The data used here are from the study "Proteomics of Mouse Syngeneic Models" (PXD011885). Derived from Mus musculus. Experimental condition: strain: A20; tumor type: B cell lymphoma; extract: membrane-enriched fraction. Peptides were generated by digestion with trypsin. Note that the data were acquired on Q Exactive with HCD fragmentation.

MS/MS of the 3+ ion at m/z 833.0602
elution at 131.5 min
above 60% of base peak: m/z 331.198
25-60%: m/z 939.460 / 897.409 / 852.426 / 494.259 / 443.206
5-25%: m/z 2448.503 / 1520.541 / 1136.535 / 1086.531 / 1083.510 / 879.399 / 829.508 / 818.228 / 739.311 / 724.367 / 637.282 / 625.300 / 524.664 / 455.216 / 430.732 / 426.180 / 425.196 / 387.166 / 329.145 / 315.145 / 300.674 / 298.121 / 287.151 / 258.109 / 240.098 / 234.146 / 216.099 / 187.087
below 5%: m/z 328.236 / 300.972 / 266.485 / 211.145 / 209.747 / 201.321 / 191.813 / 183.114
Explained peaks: 234.146 -> y2 +SK, 331.198 -> y3 +P, 494.259 -> y4 +Y, 625.300 -> y5 +M, 724.367 -> y6 +V, 852.426 -> y8 +GA, 939.460 -> y9 +S, 1086.531 -> y10 +F, 315.145 -> b2 +QW, 443.206 -> b3 +Q, 897.409 -> b7, 298.121 -> b2-NH3, 425.196 -> b3-H2O, 426.180 -> b3-NH3, 637.282 -> b5-H2O, 879.399 -> b7-H2O, 1136.535 -> b9-H2O, 287.151 -> a2, 216.099 -> SGA internal, 240.098 -> EQ-H2O internal, 258.109 -> EQ internal, 329.145 -> AEQ internal, 387.166 -> EWA internal, 455.216 -> PDIE internal
Matches:
1. QWQPDIEWAEQFSGAVMYPSK, probability 99%
PTMs: none
Formula: C115H161N27O34S
Precursor error: +6.7 ppm
Share of listed intensity explained: 82%
Backbone bonds with an ion: 11 of 20
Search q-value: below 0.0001
From protein: NADH dehydrogenase [ubiquinone] iron-sulfur protein 2, mitochondrial (Ndufs2, Q91WD5)
Organism: Mus musculus
Measured neutral mass: 2496.159 Da